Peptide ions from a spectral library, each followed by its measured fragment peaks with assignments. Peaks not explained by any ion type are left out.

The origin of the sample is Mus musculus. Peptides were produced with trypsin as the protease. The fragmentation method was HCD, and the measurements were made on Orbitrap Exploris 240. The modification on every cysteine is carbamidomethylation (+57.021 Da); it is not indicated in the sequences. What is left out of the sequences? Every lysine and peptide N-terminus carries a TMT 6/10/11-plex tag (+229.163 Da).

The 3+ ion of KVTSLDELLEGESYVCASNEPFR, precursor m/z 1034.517
120.079/6 (immonium F)
136.074/12 (immonium Y)
175.116/10 (y1)
230.166/31 (tag ion)
402.207/7 (y3-NH3)
419.233/13 (y3)
437.786/7 (b4^2)
551.838/73 (b6^2)
616.359/100 (b7^2)
672.900/49 (b8^2)
729.441/12 (b9^2)
793.961/10 (b10^2)
820.381/8 (y7)
886.993/8 (b12^2)
980.409/17 (y8)
1079.477/10 (y9)
1102.667/13 (b6)
1231.711/14 (b7)
1242.535/12 (y10)
1329.568/18 (y11)
1344.803/9 (b8)
1515.629/20 (y13)
1644.672/12 (y14)
Chance of being right: 99%